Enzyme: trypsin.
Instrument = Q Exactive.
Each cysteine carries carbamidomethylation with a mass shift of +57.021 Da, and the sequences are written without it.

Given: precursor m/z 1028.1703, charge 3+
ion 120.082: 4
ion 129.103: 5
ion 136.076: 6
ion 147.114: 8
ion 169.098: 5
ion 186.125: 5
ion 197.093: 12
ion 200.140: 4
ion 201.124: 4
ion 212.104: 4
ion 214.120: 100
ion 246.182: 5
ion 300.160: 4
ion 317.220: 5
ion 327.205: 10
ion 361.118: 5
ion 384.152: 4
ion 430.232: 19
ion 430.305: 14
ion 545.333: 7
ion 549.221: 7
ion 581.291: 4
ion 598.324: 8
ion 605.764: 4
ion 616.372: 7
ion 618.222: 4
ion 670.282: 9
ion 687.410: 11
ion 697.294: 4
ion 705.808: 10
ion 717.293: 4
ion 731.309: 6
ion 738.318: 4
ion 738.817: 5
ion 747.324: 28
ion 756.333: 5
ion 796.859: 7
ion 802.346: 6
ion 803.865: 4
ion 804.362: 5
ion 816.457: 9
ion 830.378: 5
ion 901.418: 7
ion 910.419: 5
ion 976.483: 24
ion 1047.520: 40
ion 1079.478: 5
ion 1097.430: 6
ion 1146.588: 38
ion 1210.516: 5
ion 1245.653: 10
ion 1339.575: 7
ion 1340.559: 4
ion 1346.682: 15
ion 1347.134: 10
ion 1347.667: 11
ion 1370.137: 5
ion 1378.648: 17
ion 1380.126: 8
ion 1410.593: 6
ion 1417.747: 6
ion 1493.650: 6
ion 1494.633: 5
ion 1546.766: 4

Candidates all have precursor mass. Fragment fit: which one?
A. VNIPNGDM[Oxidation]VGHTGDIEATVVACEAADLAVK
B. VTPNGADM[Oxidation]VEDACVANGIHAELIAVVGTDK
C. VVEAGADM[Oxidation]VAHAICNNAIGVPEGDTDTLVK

Answer: A
Ion matches (b and y): 16 for A, 4 for B and 2 for C.

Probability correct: 99%
Labelled peaks: 214.120 -> b2+, 1047.520 -> y10+, 1146.588 -> y11+, 976.483 -> y9+, 1378.648 -> y27++, 430.305 -> y4+, 197.093 -> b2-NH3+, 687.410 -> y7+, 327.205 -> b3+, 1245.653 -> y12+, 816.457 -> y8+, 147.114 -> y1+, 545.333 -> y5+, 616.372 -> y6+, 1417.747 -> y14+, 246.182 -> y2+, 129.103 -> y1-H2O+, 186.125 -> a2+, 317.220 -> y3+, 361.118 -> internal ACE, 1370.137 -> y27-NH3++, 910.419 -> b18-H2O++, 384.152 -> internal PNGD, 212.104 -> internal PN, 300.160 -> internal ADL, 201.124 -> internal TV